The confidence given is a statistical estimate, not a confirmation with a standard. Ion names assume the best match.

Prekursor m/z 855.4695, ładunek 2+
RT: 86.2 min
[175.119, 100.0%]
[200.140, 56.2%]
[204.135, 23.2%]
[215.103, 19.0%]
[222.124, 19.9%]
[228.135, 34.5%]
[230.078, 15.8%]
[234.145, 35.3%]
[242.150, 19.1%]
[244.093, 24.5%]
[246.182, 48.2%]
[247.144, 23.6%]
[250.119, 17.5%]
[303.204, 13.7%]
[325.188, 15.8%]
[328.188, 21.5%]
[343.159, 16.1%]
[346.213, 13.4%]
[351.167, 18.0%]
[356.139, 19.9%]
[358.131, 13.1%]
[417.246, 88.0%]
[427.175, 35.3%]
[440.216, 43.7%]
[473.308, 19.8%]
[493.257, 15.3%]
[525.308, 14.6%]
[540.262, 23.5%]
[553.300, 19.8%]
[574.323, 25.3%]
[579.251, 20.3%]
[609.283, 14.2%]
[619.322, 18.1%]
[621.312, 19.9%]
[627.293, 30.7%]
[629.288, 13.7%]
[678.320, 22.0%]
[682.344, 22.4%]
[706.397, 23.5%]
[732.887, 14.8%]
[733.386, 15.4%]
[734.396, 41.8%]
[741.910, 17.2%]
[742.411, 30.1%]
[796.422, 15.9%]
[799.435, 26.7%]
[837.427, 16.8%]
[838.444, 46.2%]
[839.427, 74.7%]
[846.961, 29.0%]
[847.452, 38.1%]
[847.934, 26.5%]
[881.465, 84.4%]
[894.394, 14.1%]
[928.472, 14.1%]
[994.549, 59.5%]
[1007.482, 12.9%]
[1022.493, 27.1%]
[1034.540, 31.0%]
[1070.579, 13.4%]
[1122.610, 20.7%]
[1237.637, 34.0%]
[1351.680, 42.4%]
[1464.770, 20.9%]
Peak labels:
| m/z | ion |
|---|---|
| 246.182 | y2 +VK |
| 473.308 | y4 +NL |
| 706.397 | y12++ |
| 741.910 | y13++ +A |
| 228.135 | b2 +NI |
| 493.257 | b4 +AH[Carbamidomethyl] |
| 621.312 | b6 +GA |
| 734.396 | b7 +L |
| 881.465 | b8 +F |
| 994.549 | b9 +L |
| 1122.610 | b10 +Q |
| 1237.637 | b11 +D |
| 619.322 | b11++ |
| 1351.680 | b12 +N |
| 1464.770 | b13 +L |
| 732.887 | b13++ |
| 553.300 | b10-NH3++ |
| 200.140 | a2 |
| 846.961 | precursor-NH3++ |
| 242.150 | int(GAL) |
| 343.159 | int(DNL) |
| 733.386 | b13++ iso1 |
| 742.411 | y13++ iso1 |
Putative peptide: NIAH[Carbamidomethyl]GALFLQDNLVK (prob. 0.75)
Neutral mass: 1708.924 Da

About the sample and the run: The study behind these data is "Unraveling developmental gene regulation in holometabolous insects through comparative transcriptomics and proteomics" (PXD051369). The biological material was derived from Bombyx mori. Proteolysis: trypsin. The spectra come from Orbitrap Exploris 480, and fragmentation was by HCD.